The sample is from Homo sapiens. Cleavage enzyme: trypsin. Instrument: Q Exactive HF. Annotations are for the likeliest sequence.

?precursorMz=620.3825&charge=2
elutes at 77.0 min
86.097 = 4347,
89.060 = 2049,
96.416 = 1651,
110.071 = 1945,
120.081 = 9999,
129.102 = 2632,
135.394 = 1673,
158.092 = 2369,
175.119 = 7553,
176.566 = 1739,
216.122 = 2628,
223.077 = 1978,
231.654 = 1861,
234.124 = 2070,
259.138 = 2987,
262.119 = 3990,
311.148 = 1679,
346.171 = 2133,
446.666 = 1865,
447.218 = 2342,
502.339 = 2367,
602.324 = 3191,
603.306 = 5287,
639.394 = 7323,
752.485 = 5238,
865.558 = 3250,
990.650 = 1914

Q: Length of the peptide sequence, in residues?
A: 11 residues long.

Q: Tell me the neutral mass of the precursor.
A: Applying (m/z − 1.00728) × 2 yields 1238.750 Da.

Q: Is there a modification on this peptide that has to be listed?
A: No modifications to list.

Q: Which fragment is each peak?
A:
86.097 L/I immonium
110.071 H immonium
120.081 F immonium
158.092 y1-NH3
175.119 y1
234.124 a3
262.119 b3
502.339 y4
639.394 y5
752.485 y6
865.558 y7

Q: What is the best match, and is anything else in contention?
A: GGFLLLHTLLR (prob. 99%)

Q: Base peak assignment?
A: mz=120.081; ion=F immonium; description=the immonium ion of phenylalanine

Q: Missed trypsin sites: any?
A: No, none.

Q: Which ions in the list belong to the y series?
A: y1, y4, y5, y6 and y7.